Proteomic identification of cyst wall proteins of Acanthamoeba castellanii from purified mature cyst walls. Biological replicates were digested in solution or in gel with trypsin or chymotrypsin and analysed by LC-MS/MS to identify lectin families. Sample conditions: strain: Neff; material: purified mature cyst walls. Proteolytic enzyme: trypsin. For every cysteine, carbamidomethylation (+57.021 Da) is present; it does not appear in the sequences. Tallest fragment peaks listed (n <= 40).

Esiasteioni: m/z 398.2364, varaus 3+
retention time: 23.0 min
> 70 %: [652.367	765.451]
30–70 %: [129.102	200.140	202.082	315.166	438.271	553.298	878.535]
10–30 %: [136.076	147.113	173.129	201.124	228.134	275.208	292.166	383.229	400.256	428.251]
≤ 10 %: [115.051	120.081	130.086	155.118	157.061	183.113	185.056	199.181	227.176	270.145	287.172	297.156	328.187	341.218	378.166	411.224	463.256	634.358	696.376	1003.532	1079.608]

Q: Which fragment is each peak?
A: 147.113 = y1; 275.208 = y2; 438.271 = y3; 553.298 = y4; 652.367 = y5; 765.451 = y6; 383.229 = y6 2+; 878.535 = y7; 1079.608 = y9; 201.124 = b2; 315.166 = b3; 428.251 = b4; 129.102 = y1-H2O; 130.086 = y1-NH3; 634.358 = y5-H2O; 183.113 = b2-H2O; 297.156 = b3-H2O; 411.224 = b4-NH3; 173.129 = a2; 287.172 = a3; 400.256 = a4; 199.181 = int LL-CO; 200.140 = int NL-CO; 202.082 = int SN; 227.176 = int LL; 228.134 = int NL; 292.166 = int YK; 328.187 = int LVD; 341.218 = int NLL; 378.166 = int VDY; 136.076 = Imm-Y

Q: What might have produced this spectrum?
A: LSNLLVDYKK
Chance of being right: 0.99

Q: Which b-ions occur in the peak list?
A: b2, b3 and b4.

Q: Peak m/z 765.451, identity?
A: The peak at m/z 765.451 is y6: the last 6 residues (LVDYKK), charge 1+.